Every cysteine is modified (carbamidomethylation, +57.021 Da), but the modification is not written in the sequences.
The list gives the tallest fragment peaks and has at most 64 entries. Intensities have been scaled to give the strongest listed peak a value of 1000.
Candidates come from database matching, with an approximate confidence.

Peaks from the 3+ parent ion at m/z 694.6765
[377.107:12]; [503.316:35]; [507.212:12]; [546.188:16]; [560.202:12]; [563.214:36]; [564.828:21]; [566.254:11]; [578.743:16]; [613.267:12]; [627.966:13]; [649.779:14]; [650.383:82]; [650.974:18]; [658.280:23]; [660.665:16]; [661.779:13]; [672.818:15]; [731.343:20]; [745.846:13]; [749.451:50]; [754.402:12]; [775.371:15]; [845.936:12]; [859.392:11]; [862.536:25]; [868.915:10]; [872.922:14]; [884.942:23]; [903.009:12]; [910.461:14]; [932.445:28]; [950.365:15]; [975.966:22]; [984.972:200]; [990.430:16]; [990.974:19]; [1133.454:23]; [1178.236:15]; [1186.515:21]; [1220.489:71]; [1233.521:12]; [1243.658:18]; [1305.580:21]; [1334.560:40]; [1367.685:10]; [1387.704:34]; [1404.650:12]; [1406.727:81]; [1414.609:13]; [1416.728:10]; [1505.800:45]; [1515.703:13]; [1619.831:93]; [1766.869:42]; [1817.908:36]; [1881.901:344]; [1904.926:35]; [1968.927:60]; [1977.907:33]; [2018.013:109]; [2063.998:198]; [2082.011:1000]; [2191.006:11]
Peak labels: y5+ 503.316 | y6+ 650.383 | y7+ 749.451 | y8+ 862.536 | y10++ 564.828 | y11+ 1243.658 | y12+ 1406.727 | y13+ 1505.800 | y14+ 1619.831 | y15+ 1766.869 | y16+ 1881.901 | y16+++ 627.966 | y17+ 1968.927 | y17++ 984.972 | b10+ 1220.489 | y16-CH4SO+ 1817.908 | y16-H2O++ 932.445 | y17-CH4SO+ 1904.926 | y17-H2O++ 975.966 | b5-NH3+ 560.202 | b6-H2O+ 658.280 | b12-H2O+ 1414.609 | b13-CH4SO+ 1515.703 | b15-H2O++ 859.392 | parent+ 2082.011
Shortlist:
1. LSDM(+15.99)NVYDHELVFGVSLK, 0.99
Theoretical neutral mass: 2081.0139 Da
Error: -3.0 ppm
Taxon: Mus musculus
Measured neutral mass: 2081.008 Da
Residues the ladder does not order: H9-E10, G14-K18

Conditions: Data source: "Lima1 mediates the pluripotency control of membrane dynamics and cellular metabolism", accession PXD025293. Organism: Mus musculus. Digest: trypsin. Measured on timsTOF Pro. These are deconvoluted peaks, so an ion of higher charge, the precursor included, can appear at its 1+ m/z.